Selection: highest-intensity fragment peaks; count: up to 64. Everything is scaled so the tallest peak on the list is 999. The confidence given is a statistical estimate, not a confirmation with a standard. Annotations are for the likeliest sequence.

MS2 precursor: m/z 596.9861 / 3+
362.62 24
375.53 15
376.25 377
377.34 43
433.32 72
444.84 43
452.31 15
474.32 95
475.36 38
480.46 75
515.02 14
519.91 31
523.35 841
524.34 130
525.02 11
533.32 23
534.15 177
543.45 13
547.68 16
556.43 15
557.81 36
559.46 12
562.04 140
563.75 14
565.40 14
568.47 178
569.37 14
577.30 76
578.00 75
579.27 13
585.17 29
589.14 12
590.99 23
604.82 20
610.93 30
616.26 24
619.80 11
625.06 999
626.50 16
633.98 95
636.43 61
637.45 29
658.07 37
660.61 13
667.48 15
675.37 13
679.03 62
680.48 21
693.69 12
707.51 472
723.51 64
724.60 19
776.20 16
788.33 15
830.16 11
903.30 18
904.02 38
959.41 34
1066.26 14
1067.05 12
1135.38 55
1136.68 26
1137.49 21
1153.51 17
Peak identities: 376.25 (y1); 523.35 (y2); 636.43 (y3); 723.51 (y4); 474.32 (b2); 534.15 (b7++); 577.30 (b8++); 633.98 (b9++); 707.51 (b10++); 568.47 (b8-H2O++); 625.06 (b9-H2O++); 377.34 (y1 isotope); 475.36 (b2 isotope); 524.34 (y2 isotope); 637.45 (y3 isotope); 724.60 (y4 isotope)
Proposed peptide: [TMT6plex]-LMPGC[Carbamidomethyl]DYSLFK[TMT6plex]
How sure: very strong
Other candidates: -
Modifications: a TMT 6/10/11-plex tag on the N-terminus, carbamidomethylation on C5 and a TMT 6/10/11-plex tag on K11 | Chemical formula: C76[13C]8H131N15[15N]2O21S2 | Precursor mass error: +0.5 ppm | Explained intensity: 74% | Bonds covered: 5 of 10 | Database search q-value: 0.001 | Measured neutral mass: 1787.936 Da | Specificity: one end was not made by the enzyme | Order not shown by the fragments: L1-M2, P3-Y7

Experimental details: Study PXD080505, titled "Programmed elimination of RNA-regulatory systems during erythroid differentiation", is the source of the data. The study's record names Homo sapiens and Mus musculus. Digestion of the proteins employed trypsin. Peptide fragmentation: CID. Expect fragment mass errors of up to 0.5 m/z.